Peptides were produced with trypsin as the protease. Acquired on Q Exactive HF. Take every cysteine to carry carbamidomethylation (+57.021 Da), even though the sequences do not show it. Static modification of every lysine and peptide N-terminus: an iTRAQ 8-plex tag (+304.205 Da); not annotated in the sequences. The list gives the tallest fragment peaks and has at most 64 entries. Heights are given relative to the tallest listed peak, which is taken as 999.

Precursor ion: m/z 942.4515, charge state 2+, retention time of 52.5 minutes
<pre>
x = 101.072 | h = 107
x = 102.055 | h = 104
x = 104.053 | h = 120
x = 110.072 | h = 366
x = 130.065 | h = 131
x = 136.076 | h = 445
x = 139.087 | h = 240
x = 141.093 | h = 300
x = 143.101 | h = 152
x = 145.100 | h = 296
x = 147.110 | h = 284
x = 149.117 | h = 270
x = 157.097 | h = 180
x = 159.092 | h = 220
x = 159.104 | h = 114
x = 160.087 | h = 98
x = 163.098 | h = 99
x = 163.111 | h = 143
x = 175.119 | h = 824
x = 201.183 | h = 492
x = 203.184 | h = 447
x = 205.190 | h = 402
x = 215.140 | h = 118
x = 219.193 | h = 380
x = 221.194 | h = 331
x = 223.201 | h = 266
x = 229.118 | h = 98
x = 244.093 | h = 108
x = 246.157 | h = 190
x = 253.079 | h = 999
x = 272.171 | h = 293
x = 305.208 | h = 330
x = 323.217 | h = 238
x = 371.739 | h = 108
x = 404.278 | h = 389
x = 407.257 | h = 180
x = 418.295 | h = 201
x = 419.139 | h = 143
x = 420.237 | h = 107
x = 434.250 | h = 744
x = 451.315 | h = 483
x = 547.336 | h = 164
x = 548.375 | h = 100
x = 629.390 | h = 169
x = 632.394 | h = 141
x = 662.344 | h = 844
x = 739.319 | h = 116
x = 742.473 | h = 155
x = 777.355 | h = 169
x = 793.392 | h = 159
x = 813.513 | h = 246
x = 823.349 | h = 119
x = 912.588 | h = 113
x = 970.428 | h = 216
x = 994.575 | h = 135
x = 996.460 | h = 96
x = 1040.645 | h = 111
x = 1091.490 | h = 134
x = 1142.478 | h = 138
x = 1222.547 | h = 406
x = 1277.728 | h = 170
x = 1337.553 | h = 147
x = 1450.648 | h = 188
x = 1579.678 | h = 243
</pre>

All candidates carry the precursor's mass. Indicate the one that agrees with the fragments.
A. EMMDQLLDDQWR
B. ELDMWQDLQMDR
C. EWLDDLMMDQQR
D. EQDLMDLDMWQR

B, ELDMWQDLQMDR. The b and y ion matches total 3 for A, 9 for B, 3 for C and 3 for D.

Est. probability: 99%
Matched peaks: 175.12 y1, 777.36 y6, 1091.49 y8, 1337.55 y10, 1450.65 y11, 434.25 b1, 547.34 b2, 793.39 b4, 1222.55 b7, 101.07 Imm-Q, 102.06 Imm-E, 104.05 Imm-M, 159.09 Imm-W, 305.21 tag ion